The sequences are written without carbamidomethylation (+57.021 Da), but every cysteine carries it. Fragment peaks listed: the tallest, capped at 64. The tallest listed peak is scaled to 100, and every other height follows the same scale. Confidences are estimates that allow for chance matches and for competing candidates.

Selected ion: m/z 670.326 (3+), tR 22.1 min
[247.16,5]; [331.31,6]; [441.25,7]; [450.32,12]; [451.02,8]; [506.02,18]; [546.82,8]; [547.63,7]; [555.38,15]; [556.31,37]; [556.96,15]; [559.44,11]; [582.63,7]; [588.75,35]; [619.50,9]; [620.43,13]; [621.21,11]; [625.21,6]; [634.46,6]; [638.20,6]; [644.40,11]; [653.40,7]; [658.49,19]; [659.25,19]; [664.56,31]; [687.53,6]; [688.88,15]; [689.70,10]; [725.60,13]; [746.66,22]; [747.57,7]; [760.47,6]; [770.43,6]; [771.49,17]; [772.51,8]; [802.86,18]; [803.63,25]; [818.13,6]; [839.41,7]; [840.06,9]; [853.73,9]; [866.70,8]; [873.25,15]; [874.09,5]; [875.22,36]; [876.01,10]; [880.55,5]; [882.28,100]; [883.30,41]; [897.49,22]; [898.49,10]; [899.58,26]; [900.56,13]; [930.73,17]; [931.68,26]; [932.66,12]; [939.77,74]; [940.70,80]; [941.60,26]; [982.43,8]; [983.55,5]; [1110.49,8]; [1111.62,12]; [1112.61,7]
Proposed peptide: KMNGTLDHPDQPDLDAIK as its M+1 isotope
Confidence: low
Close rivals: KMN[Deamidated]GTLDHPDQPDLDAIK, low
From protein: Isoform 4 of CUGBP Elav-like family member 1 (CELF1, Q92879-4)
Protein positions: 27-44
Protein's organism: Homo sapiens
Marked peaks for the first candidate: {"y3": 331.31, "y5": 559.44, "y7": 771.49, "y8": 899.58, "y8^2+": 450.32, "y10": 1111.62, "y10^2+": 556.31, "y11^2+": 625.21, "y15^2+": 818.13, "y17^2+": 940.70, "b7": 760.47, "b8": 897.49, "b10^2+": 555.38, "b11^2+": 619.50, "b13^2+": 725.60, "b15^2+": 839.41, "b8-17": 880.55, "y16^2+ or b16^2+": 875.22, "b17^2+ or y17-18^2+": 931.68, "y7 isotope": 772.51, "b8 isotope": 898.49, "y8 isotope": 900.56, "y10 isotope": 1112.61}

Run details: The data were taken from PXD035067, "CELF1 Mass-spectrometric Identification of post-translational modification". Sampled organism(s): Homo sapiens. Protease for the digest: trypsin. Instrument: Orbitrap Fusion Lumos; fragmentation: CID. Fragments were measured at unit resolution, so match them within 0.5 m/z.